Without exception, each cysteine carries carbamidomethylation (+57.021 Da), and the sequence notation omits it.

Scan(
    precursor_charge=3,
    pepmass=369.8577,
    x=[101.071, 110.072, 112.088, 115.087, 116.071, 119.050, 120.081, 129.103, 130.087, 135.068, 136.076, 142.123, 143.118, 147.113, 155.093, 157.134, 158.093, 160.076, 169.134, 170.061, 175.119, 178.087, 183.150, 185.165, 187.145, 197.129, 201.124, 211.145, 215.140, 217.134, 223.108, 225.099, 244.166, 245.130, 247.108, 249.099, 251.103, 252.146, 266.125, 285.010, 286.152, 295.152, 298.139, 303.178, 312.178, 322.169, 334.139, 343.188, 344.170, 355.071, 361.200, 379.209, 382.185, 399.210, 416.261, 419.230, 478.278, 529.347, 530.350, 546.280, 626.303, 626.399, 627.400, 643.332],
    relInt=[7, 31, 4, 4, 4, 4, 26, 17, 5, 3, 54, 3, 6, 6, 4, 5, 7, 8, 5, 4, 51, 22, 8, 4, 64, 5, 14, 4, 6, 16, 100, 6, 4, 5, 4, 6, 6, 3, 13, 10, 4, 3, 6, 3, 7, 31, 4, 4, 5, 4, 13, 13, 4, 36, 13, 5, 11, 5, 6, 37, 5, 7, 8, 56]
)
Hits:
1) SYTLPFSHR, 0.99
Modifications: none | Theoretical neutral mass: 1106.5509 Da | Mass error: +0.3 ppm | Matched intensity: 68% | Backbone bonds with an ion: 6 of 8 | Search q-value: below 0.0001 | Observed mass: 1106.551 Da | Order taken from the database: S1-Y2, T3-L4
Ion assignments: 110.07 imm H, 112.09 imm R-NH3, 120.08 imm F, 136.08 imm Y, 158.09 y1-NH3, 175.12 y1, 183.15 int. LP-CO, 187.15 int. TL-CO, 197.13 int. TL-H2O, 211.15 int. LP, 215.14 int. TL, 217.13 int. PF-CO, 223.11 a2, 225.10 int. SH, 245.13 int. PF, 251.10 b2, 295.15 y2-NH3, 312.18 y2, 322.17 y5^2, 334.14 b3-H2O, 382.19 y3-NH3, 399.21 y3, 546.28 y4, 626.30 y5-NH3, 643.33 y5

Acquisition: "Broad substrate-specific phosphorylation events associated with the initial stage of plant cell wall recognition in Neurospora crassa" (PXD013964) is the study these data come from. The sample was sourced from Neurospora crassa. Recorded for this sample: strain: FGSC 2489; genotype: wild type; medium: Vogel's salts, pre-grown on 2% sucrose; treatment: D-xylose; dose: 2 mM; time: 2 minute. The peptides result from digestion with trypsin. The mass spectrometer was Q Exactive.